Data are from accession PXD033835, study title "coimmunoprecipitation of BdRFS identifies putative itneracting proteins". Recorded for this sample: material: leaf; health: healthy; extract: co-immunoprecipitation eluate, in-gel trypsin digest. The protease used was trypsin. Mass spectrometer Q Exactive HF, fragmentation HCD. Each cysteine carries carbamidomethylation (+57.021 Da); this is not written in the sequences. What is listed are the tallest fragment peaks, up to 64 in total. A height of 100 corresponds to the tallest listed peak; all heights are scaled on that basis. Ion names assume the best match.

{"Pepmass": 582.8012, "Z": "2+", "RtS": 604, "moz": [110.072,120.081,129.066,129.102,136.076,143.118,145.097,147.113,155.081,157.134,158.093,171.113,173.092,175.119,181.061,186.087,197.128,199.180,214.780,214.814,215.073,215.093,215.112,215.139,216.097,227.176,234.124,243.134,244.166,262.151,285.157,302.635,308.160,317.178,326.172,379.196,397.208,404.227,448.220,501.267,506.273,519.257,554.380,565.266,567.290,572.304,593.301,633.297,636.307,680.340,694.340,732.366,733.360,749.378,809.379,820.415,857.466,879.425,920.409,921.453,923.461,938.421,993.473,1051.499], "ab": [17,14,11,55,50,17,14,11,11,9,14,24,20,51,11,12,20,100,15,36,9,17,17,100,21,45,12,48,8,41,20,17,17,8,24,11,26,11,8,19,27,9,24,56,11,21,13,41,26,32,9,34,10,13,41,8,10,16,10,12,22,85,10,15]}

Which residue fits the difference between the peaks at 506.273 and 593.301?
They sit 87.028 apart, and that matches serine (S) (residue mass 87.032).

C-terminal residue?
Arginine [R].

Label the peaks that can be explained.
136.076 [imm Y], 158.093 [y1-NH3], 175.119 [y1], 199.180 [a2], 227.176 [b2], 506.273 [y4], 593.301 [y5], 680.340 [y6], 809.379 [y7], 920.409 [y8-H2O], 938.421 [y8], 1051.499 [y9]

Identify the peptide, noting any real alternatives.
{"ILEESSPAYR": 0.99}

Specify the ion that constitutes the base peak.
The annotation at m/z 199.180 is a2, which stands for the first 2 residues (IL), charge 1+, minus CO.

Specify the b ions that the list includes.
b2.

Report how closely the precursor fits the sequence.
By calculation the m/z is 582.7984, which means an error of +4.8 ppm.